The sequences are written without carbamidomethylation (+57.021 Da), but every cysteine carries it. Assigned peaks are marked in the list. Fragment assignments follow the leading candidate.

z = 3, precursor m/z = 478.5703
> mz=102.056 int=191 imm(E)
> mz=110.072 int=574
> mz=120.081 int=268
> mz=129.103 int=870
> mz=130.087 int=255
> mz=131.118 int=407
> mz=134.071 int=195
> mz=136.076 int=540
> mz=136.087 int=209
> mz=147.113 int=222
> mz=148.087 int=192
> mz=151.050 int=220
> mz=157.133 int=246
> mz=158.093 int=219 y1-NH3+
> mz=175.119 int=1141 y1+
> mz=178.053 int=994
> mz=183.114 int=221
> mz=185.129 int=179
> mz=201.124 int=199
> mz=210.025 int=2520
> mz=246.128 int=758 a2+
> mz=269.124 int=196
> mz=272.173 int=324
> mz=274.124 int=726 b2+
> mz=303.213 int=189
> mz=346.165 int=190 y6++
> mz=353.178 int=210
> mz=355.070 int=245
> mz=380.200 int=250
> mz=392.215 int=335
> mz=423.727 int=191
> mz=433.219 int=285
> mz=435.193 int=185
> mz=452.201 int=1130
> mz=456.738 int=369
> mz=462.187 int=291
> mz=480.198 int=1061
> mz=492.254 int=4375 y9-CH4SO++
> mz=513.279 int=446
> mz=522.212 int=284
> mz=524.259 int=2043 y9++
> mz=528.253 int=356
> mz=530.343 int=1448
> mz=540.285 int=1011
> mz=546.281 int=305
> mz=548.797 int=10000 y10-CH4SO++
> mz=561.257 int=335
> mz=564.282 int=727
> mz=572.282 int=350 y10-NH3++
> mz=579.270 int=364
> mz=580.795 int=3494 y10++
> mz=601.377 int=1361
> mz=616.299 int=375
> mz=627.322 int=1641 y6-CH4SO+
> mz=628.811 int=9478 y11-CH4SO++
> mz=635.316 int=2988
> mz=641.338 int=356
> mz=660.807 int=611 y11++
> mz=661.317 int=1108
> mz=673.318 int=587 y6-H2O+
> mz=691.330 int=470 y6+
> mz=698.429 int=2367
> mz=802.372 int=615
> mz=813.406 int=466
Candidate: LCLAERPNM(ox)ASR
Match confidence: high
Calculated monoisotopic mass: 1432.6915 Da
Precursor error: -1.7 ppm
Cleavages seen: 5 of 11
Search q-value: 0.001
Protein: Golgi apparatus protein 1 (CHLRE_12g512000v5, A0A2K3D2H8)
Organism: Chlamydomonas reinhardtii

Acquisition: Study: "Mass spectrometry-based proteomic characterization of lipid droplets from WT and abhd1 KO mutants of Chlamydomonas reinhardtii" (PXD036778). The sample material stems from Chlamydomonas reinhardtii. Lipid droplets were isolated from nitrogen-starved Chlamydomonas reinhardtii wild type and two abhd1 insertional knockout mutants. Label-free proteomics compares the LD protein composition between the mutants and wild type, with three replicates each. Recorded for this sample: material: isolated lipid droplets; treatment: nitrogen starvation; genotype: abhd1-2 knockout. Proteins were proteolysed with trypsin. Spectra from Q Exactive HF.